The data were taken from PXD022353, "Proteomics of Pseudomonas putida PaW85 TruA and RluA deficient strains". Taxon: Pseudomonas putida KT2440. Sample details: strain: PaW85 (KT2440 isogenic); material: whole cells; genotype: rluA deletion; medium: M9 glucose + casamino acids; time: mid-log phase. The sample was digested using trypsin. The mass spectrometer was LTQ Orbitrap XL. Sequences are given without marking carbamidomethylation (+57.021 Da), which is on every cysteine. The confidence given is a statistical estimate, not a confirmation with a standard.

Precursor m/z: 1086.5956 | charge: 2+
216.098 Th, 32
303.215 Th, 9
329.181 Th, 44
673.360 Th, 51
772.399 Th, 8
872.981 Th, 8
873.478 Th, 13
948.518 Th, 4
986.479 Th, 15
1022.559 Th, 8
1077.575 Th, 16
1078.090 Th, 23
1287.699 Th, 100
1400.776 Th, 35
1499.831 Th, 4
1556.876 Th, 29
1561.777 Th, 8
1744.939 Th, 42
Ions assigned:
ion	m/z
y2	303.215
y6	673.360
y8	948.518
y9	1077.575
y11	1287.699
y12	1400.776
y14	1556.876
y16	1744.939
y16(2+)	872.981
b2	216.098
b3	329.181
b8	772.399
b14	1499.831
parent-NH3(2+)	1078.090
y16(2+) M+1	873.478
Plausible peptides: {"TNLVGMGVLPLEFKPGTDRK": 0.99}
Molecular formula: C97H162N26O28S; Theoretical neutral mass: 2171.1773 Da; Precursor mass error: -0.3 ppm; Intensity explained: 93%; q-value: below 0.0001; Measured neutral mass: 2171.177 Da; Residues the ladder does not order: T1-N2, G5-M6, G7-V8, P10-L11, F13-K14, P15-D18, R19-K20